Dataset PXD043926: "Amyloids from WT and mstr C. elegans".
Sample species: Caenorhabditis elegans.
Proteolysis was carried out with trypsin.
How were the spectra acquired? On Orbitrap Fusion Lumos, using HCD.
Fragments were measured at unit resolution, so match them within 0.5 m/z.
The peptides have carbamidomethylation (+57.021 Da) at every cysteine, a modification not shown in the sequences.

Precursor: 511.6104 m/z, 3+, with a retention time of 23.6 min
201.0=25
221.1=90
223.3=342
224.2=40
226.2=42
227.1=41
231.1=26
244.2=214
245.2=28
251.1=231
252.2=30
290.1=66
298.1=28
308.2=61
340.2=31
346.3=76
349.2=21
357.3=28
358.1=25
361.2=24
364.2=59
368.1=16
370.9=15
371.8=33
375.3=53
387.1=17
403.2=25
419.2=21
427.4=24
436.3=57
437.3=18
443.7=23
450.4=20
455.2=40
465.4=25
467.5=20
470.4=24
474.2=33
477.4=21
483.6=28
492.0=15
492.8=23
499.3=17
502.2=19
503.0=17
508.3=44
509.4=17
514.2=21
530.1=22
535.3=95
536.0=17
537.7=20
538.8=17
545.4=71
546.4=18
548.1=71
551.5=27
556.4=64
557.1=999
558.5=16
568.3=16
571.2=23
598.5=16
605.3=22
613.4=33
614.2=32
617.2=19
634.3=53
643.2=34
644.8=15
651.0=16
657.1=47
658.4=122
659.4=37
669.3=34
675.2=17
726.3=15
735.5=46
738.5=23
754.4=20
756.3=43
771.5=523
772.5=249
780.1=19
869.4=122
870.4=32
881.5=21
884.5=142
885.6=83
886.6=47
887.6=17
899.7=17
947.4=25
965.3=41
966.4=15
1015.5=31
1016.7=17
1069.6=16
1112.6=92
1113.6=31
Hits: {"GYSIPECQKLLPK": "high, 99%"}
Modified residues: only the fixed ones | Formula: C69H113N17O20S | Calculated mass: 1531.8069 Da | Precursor mass error: +1.6 ppm | Cleavages seen: 8 of 12 | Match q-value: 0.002 | Species: Caenorhabditis elegans | Precursor neutral mass: 1531.809 Da | Order not fixed by the main ion series: E6-K9, P12-K13
Ions assigned: 221.1 b2; 244.2 y2; 290.1 b3-H2O; 308.2 b3; 357.3 y3; 470.4 y4; 508.3 y8++; 557.1 y9++; 613.4 y10++; 657.1 y11++; 738.5 y12++; 869.4 y7-NH3; 870.4 y7-NH3 isotope; 1015.5 y8; 1016.7 y8 isotope; 1112.6 y9; 1113.6 y9 isotope